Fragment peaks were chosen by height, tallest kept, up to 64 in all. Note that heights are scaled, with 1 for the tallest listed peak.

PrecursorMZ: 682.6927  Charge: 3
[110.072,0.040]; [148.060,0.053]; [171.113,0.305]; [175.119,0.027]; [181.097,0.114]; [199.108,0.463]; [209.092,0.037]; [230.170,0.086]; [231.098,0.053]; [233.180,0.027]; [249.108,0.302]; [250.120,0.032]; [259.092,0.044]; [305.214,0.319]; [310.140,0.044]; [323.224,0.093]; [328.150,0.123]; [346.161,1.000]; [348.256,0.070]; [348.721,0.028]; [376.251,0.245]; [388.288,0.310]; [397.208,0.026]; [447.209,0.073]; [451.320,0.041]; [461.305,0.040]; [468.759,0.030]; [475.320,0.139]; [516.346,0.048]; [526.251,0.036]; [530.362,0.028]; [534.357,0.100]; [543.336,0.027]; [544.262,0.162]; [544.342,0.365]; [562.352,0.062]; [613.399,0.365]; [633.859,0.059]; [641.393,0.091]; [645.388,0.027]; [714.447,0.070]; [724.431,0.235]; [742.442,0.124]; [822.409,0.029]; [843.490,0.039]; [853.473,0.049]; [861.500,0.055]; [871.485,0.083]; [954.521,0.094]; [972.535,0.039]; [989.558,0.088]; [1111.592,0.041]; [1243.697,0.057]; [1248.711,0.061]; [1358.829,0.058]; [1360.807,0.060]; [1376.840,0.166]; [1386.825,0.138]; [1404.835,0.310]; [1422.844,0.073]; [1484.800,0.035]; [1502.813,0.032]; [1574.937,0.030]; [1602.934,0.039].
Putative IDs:
1) [+304.2071]-AVS[+79.9663]PTETK[+304.2071]PTPTE, fairly high, 85%
2) [+304.2071]-AVSPT[+79.9663]ETK[+304.2071]PTPTE, very low, 15%
Chemical formula: C74[13C]14H147N16[15N]4O32P | Intensity explained: 64% | Backbone bonds with an ion: 7 of 12 | From protein: Titin (TTN, Q8WZ42) | Protein positions: 33622-33634 | Species: Homo sapiens | Order not fixed by the main ion series: S3-K8
Assignments (top candidate): y1 148.060 | y2 249.108 | y3 346.161 | y4 447.209 | y5 544.262 | b1 376.251 | b2 475.320 | b8 1502.813 | y2-18 231.098 | y3-18 328.150 | y5-18 526.251 | b3-98 544.342 | b4-98 641.393 | b5-98 742.442 | b5-18 822.409 | b6-98 871.485 | b7-98 972.535 | b8-98 1404.835 | b8-18 1484.800 | b10-98 1602.934 | a1 348.256 | PT-28 internal 171.113 | PT-18 internal 181.097 | PT internal 199.108 | PTPT internal 397.208 | TK[+304.2071]-18 internal 516.346 | K[+304.2071]P internal 530.362 | TK[+304.2071] internal 534.357 | PTETK[+304.2071] internal 861.500 | intact tag 305.214

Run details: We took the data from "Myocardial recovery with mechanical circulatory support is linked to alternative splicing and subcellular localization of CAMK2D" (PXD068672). Source organism: Homo sapiens. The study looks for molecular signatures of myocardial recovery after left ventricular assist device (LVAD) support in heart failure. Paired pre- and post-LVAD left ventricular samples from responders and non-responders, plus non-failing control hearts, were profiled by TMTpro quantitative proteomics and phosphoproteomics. Sample details: material: left ventricular myocardium. Proteins were proteolysed with trypsin. Analysis was carried out on Q Exactive HF-X. Fragment peaks have been charge-reduced to 1+ wherever their charge could be determined.